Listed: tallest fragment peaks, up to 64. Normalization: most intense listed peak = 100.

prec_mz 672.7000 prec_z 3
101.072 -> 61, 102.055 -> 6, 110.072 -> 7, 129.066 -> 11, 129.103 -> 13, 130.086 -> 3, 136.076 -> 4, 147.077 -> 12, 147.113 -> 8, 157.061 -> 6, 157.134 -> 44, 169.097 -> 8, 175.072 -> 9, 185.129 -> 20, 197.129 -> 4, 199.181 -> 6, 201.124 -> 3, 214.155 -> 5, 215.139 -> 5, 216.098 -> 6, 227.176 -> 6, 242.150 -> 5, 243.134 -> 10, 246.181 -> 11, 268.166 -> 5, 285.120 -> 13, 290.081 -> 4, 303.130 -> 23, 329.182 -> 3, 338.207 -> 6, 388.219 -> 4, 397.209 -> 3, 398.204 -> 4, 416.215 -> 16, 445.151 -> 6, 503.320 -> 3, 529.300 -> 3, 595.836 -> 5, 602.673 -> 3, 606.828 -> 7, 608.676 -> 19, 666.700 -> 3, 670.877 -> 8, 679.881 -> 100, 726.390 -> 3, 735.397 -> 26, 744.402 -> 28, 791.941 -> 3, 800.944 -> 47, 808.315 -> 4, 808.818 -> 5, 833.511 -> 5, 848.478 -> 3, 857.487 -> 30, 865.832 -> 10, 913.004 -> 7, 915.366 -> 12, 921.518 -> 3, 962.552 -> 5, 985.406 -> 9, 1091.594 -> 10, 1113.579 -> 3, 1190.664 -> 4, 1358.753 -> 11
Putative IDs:
* SSQLLEPAVEETTKKEVK, 99%
Theoretical neutral mass: 2015.0787 Da
Share of listed intensity explained: 75%
Source protein: Protein ELYS (AHCTF1, Q8WYP5)
Taxon: Homo sapiens
Observed mass: 2015.078 Da
Residues whose order the peaks leave open: P7-A8, T12-K14, K15-E16
Peak labels: {"imm Q": 101.07, "imm E": 102.06, "y1-H2O": 129.10, "y1-NH3": 130.09, "a2": 147.08, "y1": 147.11, "b2-H2O": 157.06, "int. PA": 169.10, "b2": 175.07, "int. LL-CO": 199.18, "int. QL-CO": 214.16, "int. LE-CO": 215.14, "int. SQ": 216.10, "int. LL": 227.18, "int. QL": 242.15, "int. LE": 243.13, "y2": 246.18, "int. PAV": 268.17, "b3-H2O": 285.12, "b3": 303.13, "int. SQL": 329.18, "a4": 388.22, "int. EPAV": 397.21, "b4-H2O": 398.20, "b4": 416.22, "y4": 503.32, "b5": 529.30, "y10++": 595.84, "precursor-H2O+++": 666.70, "y12-H2O++": 670.88, "y12++": 679.88, "y13-H2O++": 735.40, "y13++": 744.40, "y14-H2O++": 791.94, "y14++": 800.94, "y7": 833.51, "y15-H2O++": 848.48, "y15++": 857.49, "y16-NH3++": 913.00, "y16++": 921.52, "y8": 962.55, "y9": 1091.59, "y10": 1190.66, "y12": 1358.75}

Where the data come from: Taxon: Homo sapiens. Cleaved with trypsin. MS2 fragmentation method: HCD.